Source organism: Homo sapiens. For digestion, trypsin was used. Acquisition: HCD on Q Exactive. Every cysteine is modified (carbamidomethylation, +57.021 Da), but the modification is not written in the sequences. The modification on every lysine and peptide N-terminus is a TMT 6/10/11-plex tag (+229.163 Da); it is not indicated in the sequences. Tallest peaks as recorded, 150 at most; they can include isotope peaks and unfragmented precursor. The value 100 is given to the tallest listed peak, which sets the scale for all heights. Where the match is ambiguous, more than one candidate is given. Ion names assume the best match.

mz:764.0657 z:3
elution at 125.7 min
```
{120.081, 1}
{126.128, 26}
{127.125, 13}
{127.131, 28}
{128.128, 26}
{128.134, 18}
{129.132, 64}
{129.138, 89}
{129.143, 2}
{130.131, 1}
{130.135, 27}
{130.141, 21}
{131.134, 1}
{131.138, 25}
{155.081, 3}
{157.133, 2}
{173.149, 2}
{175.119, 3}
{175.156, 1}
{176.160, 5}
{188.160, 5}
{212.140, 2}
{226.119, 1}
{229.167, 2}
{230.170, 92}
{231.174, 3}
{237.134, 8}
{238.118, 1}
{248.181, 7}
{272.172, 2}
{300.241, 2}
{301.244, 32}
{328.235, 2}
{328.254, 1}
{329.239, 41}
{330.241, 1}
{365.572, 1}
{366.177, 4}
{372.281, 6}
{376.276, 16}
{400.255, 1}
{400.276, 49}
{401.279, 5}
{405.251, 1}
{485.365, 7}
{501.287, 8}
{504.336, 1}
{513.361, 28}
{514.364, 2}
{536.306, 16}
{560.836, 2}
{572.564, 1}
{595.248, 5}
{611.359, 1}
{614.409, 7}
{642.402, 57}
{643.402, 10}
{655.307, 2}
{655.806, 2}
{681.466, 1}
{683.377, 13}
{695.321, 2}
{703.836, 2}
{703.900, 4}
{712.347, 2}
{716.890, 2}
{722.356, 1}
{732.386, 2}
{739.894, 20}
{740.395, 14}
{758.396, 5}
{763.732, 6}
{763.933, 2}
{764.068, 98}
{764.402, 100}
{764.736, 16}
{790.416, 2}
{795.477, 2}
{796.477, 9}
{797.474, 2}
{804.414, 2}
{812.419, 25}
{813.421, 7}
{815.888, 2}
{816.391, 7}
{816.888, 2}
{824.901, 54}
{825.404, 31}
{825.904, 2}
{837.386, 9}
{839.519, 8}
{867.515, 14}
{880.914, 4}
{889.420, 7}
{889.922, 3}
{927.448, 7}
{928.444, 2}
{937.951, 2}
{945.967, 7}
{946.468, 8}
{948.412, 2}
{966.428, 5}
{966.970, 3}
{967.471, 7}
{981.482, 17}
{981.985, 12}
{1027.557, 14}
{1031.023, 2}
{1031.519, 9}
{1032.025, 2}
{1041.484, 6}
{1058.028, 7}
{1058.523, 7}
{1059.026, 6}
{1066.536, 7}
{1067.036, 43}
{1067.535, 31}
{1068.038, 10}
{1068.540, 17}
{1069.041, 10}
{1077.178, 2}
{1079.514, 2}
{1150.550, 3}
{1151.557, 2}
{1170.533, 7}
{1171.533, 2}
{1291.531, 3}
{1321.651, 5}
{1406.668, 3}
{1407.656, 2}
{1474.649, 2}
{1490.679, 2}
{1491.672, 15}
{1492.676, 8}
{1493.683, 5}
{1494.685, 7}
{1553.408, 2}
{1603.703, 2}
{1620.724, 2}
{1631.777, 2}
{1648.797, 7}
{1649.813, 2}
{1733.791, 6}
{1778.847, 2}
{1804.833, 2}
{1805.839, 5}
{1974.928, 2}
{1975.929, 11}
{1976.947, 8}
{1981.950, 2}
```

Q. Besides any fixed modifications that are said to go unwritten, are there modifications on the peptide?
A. Negative.

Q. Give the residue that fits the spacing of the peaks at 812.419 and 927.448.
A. Between the peaks lies a gap of 115.029, matching aspartate (D), for which the residue mass is 115.027.

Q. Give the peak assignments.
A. 120.081 [Imm-F] | 126.128 [reporter] | 127.125 [reporter] | 127.131 [reporter] | 128.128 [reporter] | 128.134 [reporter] | 129.132 [reporter] | 129.138 [reporter] | 129.143 [reporter] | 130.131 [reporter] | 130.135 [reporter] | 130.141 [reporter] | 131.134 [reporter] | 131.138 [reporter] | 155.081 [internal PG] | 226.119 [internal PGA] | 230.170 [whole tag] | 231.174 [whole tag M+1] | 301.244 [a1] | 329.239 [b1] | 330.241 [b1 M+1] | 372.281 [a2] | 376.276 [y1] | 400.276 [b2] | 401.279 [b2 M+1] | 485.365 [a3] | 513.361 [b3] | 514.364 [b3 M+1] | 536.306 [y2] | 560.836 [b9++] | 614.409 [a4] | 642.402 [b4] | 643.402 [b4 M+1] | 655.307 [y8-NH3++] | 655.806 [y8-NH3++ M+1] | 683.377 [y3] | 703.836 [y9-NH3++] | 712.347 [y9++] | 739.894 [b12++] | 740.395 [b12++ M+1] | 758.396 [parent-NH3+++] | 764.068 [parent+++] | 764.402 [parent+++ M+1] | 764.736 [parent+++ M+2] | 796.477 [b6] | 797.474 [b6 M+1] | 804.414 [b13++] | 812.419 [y4] | 813.421 [y4 M+1] | 816.391 [y12-NH3++] | 816.888 [y12-NH3++ M+1] | 824.901 [y12++] | 825.404 [y12++ M+1] | 825.904 [y12++ M+2] | 839.519 [a7] | 867.515 [b7] | 880.914 [y13-NH3++] | 889.420 [y13++] | 889.922 [y13++ M+1] | 927.448 [y5] | 928.444 [y5 M+1] | 945.967 [y14++] | 946.468 [y14++ M+1] | 981.482 [y15++] | 981.985 [y15++ M+1] | 1041.484 [y6] | 1170.533 [y7] | 1171.533 [y7 M+1] | 1406.668 [y9-NH3] | 1631.777 [y12-NH3] | 1648.797 [y12] | 1649.813 [y12 M+1]

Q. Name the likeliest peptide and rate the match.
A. VAIEPGAPRENDEFCK - near certain

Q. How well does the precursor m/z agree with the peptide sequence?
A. Against the calculated m/z of 764.0682, the error is -3.3 ppm.

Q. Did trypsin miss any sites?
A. 1, C-terminal to R9.